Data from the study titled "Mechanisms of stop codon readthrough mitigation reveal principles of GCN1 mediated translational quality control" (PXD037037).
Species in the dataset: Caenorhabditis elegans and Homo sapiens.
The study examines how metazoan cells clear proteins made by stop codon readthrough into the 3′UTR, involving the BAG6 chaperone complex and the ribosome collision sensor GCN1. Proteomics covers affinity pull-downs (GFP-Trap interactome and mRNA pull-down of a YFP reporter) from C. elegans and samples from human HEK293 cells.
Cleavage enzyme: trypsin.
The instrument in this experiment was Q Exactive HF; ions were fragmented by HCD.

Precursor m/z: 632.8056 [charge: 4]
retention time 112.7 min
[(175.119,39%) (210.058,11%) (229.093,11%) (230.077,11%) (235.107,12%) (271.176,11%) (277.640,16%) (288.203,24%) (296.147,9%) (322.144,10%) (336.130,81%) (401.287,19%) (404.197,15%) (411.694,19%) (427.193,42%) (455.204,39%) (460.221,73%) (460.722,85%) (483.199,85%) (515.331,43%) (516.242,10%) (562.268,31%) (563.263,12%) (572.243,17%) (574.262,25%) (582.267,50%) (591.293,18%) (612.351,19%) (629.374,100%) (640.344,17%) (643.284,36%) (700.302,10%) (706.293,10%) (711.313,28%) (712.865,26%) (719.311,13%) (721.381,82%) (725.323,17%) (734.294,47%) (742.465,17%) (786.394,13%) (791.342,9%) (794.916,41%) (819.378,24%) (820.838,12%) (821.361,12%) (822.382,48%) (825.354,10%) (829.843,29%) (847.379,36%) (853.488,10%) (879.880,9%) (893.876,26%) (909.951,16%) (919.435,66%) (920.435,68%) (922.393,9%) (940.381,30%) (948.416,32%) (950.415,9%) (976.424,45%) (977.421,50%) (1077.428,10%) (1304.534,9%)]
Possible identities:
1. TN[Ammonia-loss]HFVEGGDFGNREDQINNLLR 0.70
2. something unlisted 0.30
Ions assigned:
175.119 → y1
288.203 → y2
401.287 → y3
515.331 → y4
629.374 → y5
742.465 → y6
721.381 → y12(2+)
794.916 → y13(2+)
336.130 → b3
483.199 → b4
582.267 → b5
711.313 → b6
825.354 → b8
940.381 → b9
829.843 → b15(2+)
893.876 → b16(2+)
950.415 → b17(2+)
271.176 → y2-NH3
612.351 → y5-NH3
853.488 → y7-NH3
712.865 → y12-NH3(2+)
786.394 → y13-NH3(2+)
820.838 → b15-H2O(2+)
455.204 → a4
229.093 → internal NN
230.077 → internal GGD